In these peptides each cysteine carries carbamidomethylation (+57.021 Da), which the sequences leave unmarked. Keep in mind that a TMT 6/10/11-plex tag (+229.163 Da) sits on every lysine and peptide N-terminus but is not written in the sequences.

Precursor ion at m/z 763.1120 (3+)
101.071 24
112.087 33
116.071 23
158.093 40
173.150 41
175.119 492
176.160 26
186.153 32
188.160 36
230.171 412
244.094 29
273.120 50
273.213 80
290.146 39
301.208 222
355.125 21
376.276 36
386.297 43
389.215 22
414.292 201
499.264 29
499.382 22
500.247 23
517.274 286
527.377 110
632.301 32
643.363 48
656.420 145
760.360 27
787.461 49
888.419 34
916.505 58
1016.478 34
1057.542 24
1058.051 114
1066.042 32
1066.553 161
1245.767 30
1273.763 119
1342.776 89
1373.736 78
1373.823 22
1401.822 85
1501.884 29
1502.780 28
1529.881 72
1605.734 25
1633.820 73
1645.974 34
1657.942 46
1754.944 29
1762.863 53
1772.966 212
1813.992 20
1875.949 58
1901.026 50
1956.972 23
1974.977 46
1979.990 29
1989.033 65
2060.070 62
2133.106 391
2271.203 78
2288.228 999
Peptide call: GAAVDGGKLDVGNAEVK
Reliability: 60%
Measured neutral mass: 2286.314 Da
What each peak is: tag ion (230.171), y1 (376.276), b5 (643.363), b10 (1342.776)

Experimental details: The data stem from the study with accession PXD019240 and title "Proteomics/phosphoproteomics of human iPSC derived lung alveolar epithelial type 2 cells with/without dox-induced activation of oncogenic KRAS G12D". The biological material was derived from Homo sapiens. Digestion protease: trypsin. Recorded on Q Exactive HF-X. The peak lists were processed by MaxQuant, which moves fragments of known charge to their 1+ m/z.